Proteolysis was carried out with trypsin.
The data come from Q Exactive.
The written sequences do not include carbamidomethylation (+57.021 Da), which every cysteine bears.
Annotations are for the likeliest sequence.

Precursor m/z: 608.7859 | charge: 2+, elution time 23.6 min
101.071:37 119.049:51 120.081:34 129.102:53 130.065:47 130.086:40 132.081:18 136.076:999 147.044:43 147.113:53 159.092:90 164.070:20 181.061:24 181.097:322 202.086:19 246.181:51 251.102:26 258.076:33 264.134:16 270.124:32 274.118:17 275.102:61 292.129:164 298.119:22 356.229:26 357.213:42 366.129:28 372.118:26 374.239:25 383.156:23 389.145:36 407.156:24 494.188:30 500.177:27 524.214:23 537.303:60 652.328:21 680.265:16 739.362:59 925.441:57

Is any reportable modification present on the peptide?
No, there is none to report.

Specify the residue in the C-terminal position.
Residue: lysine (K).

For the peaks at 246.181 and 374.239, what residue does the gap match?
With a residue mass of 128.059, glutamine (Q) matches the gap of 128.058.

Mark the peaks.
Imm-Q = 101.071; y1-H2O = 129.102; y1-NH3 = 130.086; Imm-Y = 136.076; y1 = 147.113; Imm-W = 159.092; y2 = 246.181; a2 = 264.134; b2-H2O = 274.118; b2-NH3 = 275.102; b2 = 292.129; y3-H2O = 356.229; y3-NH3 = 357.213; SDY internal = 366.129; y3 = 374.239; WSD internal = 389.145; DYQ internal = 407.156; SDYQ internal = 494.188; y4 = 537.303; y5 = 652.328; b5 = 680.265; y6 = 739.362; y7 = 925.441

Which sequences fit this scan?
YQWSDYQVK
Reliability: 0.99
Next best: nothing close